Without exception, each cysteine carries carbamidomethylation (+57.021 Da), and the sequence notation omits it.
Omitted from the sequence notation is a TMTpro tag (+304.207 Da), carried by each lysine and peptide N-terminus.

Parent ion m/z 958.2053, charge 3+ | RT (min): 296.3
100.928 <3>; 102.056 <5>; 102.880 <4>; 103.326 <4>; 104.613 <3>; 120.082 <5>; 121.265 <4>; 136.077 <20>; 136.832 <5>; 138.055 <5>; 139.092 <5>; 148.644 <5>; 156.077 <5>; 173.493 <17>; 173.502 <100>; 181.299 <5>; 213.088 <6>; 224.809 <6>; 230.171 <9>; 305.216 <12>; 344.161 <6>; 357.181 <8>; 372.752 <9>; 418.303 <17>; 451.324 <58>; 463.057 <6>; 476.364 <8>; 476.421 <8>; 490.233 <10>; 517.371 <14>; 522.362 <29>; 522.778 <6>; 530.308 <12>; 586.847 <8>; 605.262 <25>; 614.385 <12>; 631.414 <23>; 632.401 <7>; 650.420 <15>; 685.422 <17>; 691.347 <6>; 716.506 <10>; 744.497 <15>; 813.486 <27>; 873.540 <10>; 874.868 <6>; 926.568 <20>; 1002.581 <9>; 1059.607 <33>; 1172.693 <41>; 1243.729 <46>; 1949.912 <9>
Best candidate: LVNLEEGLAPTYQDVLYQAK (0.99)
PTMs: only the fixed ones | Precursor error: +2.1 ppm | Intensity explained: 61% | Backbone bonds with an ion: 14 of 19 | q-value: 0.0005 | Cleavage: one end was not made by the enzyme | Order not fixed by the main ion series: P10-V15
Peak annotations: 102.056 [immonium E], 136.077 [immonium Y], 305.216 [whole tag], 357.181 [int(NLE)], 418.303 [b1], 451.324 [y1], 490.233 [int(PTYQ)], 517.371 [b2], 522.362 [y2], 605.262 [int(PTYQD)], 614.385 [b3-17], 631.414 [b3], 650.420 [y3], 716.506 [a4], 744.497 [b4], 813.486 [y4], 873.540 [b5], 926.568 [y5], 1002.581 [b6], 1059.607 [b7], 1172.693 [b8], 1243.729 [b9]

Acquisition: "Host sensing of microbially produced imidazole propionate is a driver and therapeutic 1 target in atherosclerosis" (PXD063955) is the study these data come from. organism=Mus musculus. enzyme=trypsin. The measurements used Orbitrap Fusion as the mass spectrometer and HCD for fragmentation.